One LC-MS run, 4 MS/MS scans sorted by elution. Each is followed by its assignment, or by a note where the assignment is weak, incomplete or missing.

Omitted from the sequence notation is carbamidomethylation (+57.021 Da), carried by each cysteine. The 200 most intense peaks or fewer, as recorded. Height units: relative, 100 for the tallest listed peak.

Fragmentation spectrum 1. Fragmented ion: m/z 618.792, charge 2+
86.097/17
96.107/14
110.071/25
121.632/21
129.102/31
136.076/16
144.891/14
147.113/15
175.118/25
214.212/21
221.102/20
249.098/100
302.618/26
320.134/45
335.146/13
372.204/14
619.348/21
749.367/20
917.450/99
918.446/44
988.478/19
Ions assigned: 175.118: y1 +R | 749.367: y6 | 917.450: y8 +PA | 988.478: y9 +A | 249.098: b2 +[Gln->pyro-Glu]-QH | 320.134: b3 +A | 221.102: a2 | 110.071: Imm-H | 918.446: y8 isotope
Interpretation: [Gln->pyro-Glu]-QHAPASNPFER - very likely, 90%
PTMs: cyclisation to pyroglutamate on the N-terminus | Chemical formula: C54H77N17O17 | Protein: Catalase-peroxidase (katG, A0A1L9UU10) | Order not fixed by the main ion series: Q1-H2, P4-A5, S6-E10

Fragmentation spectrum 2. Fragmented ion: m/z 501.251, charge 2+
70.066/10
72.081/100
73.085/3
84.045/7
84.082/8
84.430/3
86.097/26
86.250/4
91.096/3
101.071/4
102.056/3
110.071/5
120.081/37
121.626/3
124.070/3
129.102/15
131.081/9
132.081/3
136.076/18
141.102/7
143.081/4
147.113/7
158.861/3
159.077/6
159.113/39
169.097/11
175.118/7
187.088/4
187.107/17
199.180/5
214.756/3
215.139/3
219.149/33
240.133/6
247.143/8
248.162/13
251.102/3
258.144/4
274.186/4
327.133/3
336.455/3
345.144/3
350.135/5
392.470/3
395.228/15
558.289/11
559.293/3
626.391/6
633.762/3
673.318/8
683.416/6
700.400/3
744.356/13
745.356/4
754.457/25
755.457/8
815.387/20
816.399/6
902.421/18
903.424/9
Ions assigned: 147.113: y1 +K | 248.162: y2 +T | 395.228: y3 +F | 558.289: y4 +Y | 673.318: y5 +D | 744.356: y6 +A | 815.387: y7 +A | 902.421: y8 +S | 187.107: b2 +VS | 258.144: b3 +A | 129.102: y1-H2O | 169.097: b2-H2O | 240.133: b3-H2O | 159.113: a2 | 131.081: SA-CO internal | 143.081: AA internal | 159.077: SA internal | 350.135: ADY internal | 72.081: Imm-V | 84.082: Imm-K-NH3 | 120.081: Imm-F | 136.076: Imm-Y | 73.085: Imm-V isotope | 559.293: y4 isotope | 745.356: y6 isotope | 903.424: y8 isotope
Interpretation: VSAADYFTK - near certain, 99%
PTMs: none | Chemical formula: C46H68N10O15 | Protein: 60S ribosomal protein L6 (ASPBRDRAFT_64478, A0A1L9UQ94) | Order not fixed by the main ion series: none

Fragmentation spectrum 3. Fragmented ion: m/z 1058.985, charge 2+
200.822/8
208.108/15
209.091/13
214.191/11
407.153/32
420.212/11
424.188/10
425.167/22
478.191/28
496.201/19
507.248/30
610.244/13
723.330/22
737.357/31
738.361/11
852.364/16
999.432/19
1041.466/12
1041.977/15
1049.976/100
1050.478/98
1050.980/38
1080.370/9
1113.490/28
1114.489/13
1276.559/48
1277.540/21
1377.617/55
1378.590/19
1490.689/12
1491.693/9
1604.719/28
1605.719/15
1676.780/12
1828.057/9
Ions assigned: 420.212: y4 | 507.248: y5 +S | 737.357: y7 +MV | 1113.490: y10 +NFD | 1276.559: y11 +Y | 1377.617: y12 +T | 1490.689: y13 +L | 1604.719: y14 +N | 208.108: b2-H2O | 209.091: b2-NH3 | 424.188: b4-H2O | 425.167: b4-NH3 | 496.201: b5-NH3 | 610.244: b6-NH3 | 723.330: b7-NH3 | 1049.976: prec-H2O 2+ | 738.361: y7 isotope | 1050.478: prec-H2O 2+ isotope | 1050.980: prec-H2O 2+ 2nd isotope | 1114.489: y10 isotope | 1491.693: y13 isotope | 1605.719: y14 isotope
Interpretation: QPDTANLTYNFDMVSTSGR - very likely, 90%
PTMs: none | Chemical formula: C89H137N25O33S | Protein: Cholesterol oxidase (ASPBRDRAFT_204420, A0A1L9URA2) | Order not fixed by the main ion series: Q1-A5, N10-D12, M13-V14, T16-R19

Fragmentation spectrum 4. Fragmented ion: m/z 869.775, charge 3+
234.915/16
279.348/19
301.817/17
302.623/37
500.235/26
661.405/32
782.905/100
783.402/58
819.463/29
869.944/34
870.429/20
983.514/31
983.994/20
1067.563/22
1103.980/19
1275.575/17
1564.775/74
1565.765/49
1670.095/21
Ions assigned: 661.405: y5 | 819.463: y7 +SA | 1564.775: y14 | 782.905: y14 2+ | 983.514: y17 2+ +WSK | 500.235: PSTDV internal | 783.402: y14 2+ isotope | 1565.765: y14 isotope
Interpretation: AAPSTDVWSKPPSTDTFSAPILYR - toss-up, 60%

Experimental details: The sample was taken from Aspergillus brasiliensis CBS 101740. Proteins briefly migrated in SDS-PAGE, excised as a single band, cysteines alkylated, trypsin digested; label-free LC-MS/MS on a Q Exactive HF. Conditions of this sample: strain: CBS 101740; material: conidia; treatment: pulsed light; dose: 1.24 J/cm2. Enzyme: trypsin. Instrument = Q Exactive HF.